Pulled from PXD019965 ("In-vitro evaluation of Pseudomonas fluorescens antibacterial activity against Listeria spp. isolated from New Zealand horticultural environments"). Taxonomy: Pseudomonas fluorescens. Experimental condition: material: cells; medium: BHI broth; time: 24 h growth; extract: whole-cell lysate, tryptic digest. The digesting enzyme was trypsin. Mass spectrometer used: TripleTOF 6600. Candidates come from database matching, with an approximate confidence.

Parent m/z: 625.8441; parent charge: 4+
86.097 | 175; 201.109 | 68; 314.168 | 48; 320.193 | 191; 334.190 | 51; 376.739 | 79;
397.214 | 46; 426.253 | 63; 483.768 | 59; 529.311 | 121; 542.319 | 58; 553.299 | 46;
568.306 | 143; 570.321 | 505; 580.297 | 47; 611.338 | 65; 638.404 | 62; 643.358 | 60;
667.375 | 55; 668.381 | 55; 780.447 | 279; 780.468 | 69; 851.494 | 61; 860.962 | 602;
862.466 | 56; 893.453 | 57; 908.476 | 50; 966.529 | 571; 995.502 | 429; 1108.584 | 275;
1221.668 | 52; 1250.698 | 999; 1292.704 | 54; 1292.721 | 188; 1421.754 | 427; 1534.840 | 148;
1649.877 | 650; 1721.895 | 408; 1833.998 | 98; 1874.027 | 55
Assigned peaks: {"y4+": 529.311, "y5+": 643.358, "y7+": 908.476, "y8+": 995.502, "y9+": 1108.584, "y10+": 1221.668, "y10++": 611.338, "y11+": 1292.704, "y12+": 1421.754, "y13+": 1534.840, "y14+": 1649.877, "y16+": 1833.998, "b5+": 570.321, "b6+": 667.375, "b6++": 334.190, "b7+": 780.468, "b8+": 851.494, "b8++": 426.253, "b9+": 966.529, "b9++": 483.768, "b16++": 860.962, "b5-NH3+": 553.299, "int(IEA)": 314.168, "imm. L/I": 86.097}
Suggested sequence: LNKDVPIADIEALISQHNPWVK (99%)
Intensity explained: 63%
Backbone bonds with an ion: 14 of 21
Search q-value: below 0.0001
Observed mass: 2499.347 Da
Order not shown by the fragments: L1-V5, P19-K22